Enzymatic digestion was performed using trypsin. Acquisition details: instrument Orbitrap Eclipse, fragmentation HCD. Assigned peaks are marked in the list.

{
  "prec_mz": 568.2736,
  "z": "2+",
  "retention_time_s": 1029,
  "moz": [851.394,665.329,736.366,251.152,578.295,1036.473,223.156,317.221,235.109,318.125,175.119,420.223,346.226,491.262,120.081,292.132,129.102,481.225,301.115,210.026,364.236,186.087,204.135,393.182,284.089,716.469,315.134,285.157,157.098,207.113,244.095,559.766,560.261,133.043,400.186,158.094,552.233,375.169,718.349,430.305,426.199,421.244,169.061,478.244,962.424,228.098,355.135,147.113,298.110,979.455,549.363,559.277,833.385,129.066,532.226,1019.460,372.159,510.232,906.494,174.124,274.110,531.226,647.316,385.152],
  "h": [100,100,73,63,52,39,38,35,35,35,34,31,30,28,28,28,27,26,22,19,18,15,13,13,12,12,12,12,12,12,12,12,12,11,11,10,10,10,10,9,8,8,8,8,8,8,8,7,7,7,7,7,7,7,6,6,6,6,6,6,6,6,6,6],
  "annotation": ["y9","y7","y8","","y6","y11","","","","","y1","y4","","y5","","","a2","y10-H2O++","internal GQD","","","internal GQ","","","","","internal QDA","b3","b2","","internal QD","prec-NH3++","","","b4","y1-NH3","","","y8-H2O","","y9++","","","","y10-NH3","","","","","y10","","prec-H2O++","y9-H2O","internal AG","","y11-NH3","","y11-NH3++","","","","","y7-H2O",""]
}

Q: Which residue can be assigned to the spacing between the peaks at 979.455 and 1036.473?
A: The gap comes to 57.018. The residue that fits is glycine (G), residue mass 57.021.

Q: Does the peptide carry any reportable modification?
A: No, there is none to report.

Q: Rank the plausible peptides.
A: VGQDASSAGSTR, firm, 99%

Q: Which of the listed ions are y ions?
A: y1, y4, y5, y6, y7, y8, y9, y10 and y11.